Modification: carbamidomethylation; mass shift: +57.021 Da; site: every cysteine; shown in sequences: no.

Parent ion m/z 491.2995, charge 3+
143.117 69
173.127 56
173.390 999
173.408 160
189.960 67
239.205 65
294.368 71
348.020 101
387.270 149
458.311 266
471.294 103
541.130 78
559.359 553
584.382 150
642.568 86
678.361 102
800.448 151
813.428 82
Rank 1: KQTIIESLTAIVR
Conf.: very strong, 99%
Modified residues: none
Chemical formula: C65H118N18O20
Monoisotopic mass: 1470.8770 Da
Mass error: -0.2 ppm
Matched intensity: 41%
Bond coverage: 6 of 12
Protein: Delta-aminolevulinic acid dehydratase (hemB, A0A0D8FWJ4)
Taxon: Ferrimicrobium acidiphilum
Observed mass: 1470.877 Da
Residues the ladder does not order: K1-I4, E6-S7, I11-R13
Identified fragments:
143.117 69 none
173.127 56 none
173.390 999 none
173.408 160 none
189.960 67 none
239.205 65 none
294.368 71 none
348.020 101 none
387.270 149 y(3)
458.311 266 y(4)
471.294 103 b(4)
541.130 78 none
559.359 553 y(5)
584.382 150 b(5)
642.568 86 none
678.361 102 none
800.448 151 b(7)
813.428 82 none

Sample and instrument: The sample was taken from Ferrimicrobium acidiphilum DSM 19497. Recorded for this sample: run type: fraction series; strain: DSM 19497; material: cells; fraction: basic reverse phase fraction 05. Enzymatic digestion was performed using trypsin. Instrument = Orbitrap Fusion; fragmentation = HCD.